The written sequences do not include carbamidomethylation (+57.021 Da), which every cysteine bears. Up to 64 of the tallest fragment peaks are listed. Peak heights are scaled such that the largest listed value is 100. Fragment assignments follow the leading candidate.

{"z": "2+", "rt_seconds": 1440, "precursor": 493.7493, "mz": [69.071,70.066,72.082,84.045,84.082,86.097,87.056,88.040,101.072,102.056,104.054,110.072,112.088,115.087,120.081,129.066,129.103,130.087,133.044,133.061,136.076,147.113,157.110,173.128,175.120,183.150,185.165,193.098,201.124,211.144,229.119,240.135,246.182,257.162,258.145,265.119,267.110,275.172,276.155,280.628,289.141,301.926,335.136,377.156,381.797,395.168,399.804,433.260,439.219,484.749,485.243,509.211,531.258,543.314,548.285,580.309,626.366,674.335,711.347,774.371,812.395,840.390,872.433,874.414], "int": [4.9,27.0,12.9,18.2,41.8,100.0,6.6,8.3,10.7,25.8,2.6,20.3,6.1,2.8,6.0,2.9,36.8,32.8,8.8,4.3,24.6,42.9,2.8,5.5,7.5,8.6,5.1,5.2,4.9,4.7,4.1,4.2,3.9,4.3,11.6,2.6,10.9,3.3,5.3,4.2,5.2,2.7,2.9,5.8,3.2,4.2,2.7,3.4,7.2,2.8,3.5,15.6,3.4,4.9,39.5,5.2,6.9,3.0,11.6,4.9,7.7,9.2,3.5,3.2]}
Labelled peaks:
84.045 → imm(E-H2O)
84.082 → imm(K-NH3)
86.097 → imm(L/I)
88.040 → imm(D)
102.056 → imm(E)
112.088 → imm(R-NH3)
129.103 → y1-H2O
130.087 → y1-NH3
136.076 → imm(Y)
147.113 → y1
201.124 → LD-CO internal
229.119 → LD internal
258.145 → y2-H2O
276.155 → y2
433.260 → b3
439.219 → y3
484.749 → precursor-H2O++
485.243 → precursor-NH3++
531.258 → b4-NH3
548.285 → b4
711.347 → b5
812.395 → a6
840.390 → b6
Top candidate: RYLDYEK
Confidence: 95%
Modifications: none
Chemical formula: C45H67N11O14
Monoisotopic mass: 985.4869 Da
Precursor error: -2.9 ppm
Share of listed intensity explained: 64%
Bond coverage: 4 of 6
Protein: Protein RRP5 homolog (PDCD11, Q14690)
Protein positions: 1837-1843
Neutral mass: 985.484 Da
Order not fixed by the main ion series: R1-L3

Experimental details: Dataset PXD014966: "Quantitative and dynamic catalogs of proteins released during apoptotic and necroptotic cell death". The sample was taken from Homo sapiens. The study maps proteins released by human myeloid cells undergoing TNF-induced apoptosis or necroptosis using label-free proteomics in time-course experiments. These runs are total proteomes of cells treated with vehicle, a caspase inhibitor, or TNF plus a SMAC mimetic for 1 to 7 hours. Recorded for this sample: time: 7 h; method: label-free. The digesting enzyme was trypsin. Which fragmentation method? HCD.